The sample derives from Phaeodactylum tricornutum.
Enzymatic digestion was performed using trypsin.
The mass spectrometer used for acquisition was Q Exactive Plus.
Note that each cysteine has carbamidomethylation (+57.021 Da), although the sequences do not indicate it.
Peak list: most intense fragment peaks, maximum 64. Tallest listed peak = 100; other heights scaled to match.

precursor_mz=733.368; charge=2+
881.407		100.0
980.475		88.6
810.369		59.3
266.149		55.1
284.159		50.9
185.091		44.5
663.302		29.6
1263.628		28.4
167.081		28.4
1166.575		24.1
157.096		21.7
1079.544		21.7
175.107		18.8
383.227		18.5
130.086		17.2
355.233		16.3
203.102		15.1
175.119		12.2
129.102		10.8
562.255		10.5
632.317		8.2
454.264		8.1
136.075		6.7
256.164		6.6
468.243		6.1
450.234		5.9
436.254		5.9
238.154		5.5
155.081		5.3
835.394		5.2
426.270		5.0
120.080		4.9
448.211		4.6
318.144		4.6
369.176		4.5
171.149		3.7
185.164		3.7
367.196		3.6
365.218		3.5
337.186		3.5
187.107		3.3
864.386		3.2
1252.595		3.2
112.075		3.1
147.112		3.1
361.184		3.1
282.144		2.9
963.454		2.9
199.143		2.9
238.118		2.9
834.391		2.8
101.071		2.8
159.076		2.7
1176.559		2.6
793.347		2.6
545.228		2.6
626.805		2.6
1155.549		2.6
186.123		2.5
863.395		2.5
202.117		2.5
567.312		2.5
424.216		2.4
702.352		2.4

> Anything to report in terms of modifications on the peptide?
Negative.

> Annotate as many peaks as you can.
175.12 = y1, 361.18 = y3, 448.21 = y4, 562.26 = y5, 663.30 = y6, 810.37 = y7, 881.41 = y8, 980.48 = y9, 1079.54 = y10, 1166.58 = y11, 1263.63 = y12, 632.32 = y12++, 203.10 = b2, 545.23 = y5-NH3, 793.35 = y7-NH3, 863.40 = y8-H2O, 864.39 = y8-NH3, 963.45 = y9-NH3, 185.09 = b2-H2O, 282.14 = b3-H2O, 369.18 = b4-H2O, 468.24 = b5-H2O, 567.31 = b6-H2O, 175.11 = a2, 171.15 = internal VV-CO, 187.11 = internal SV, 199.14 = internal VV, 266.15 = internal PSV-H2O, 284.16 = internal PSV, 383.23 = internal PSVV, 454.26 = internal PSVVA, 120.08 = imm F

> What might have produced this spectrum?
* TTPSVVAFTNSGER (very strong, 99%)

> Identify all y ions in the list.
y1, y3, y4, y5, y6, y7, y8, y9, y10, y11 and y12.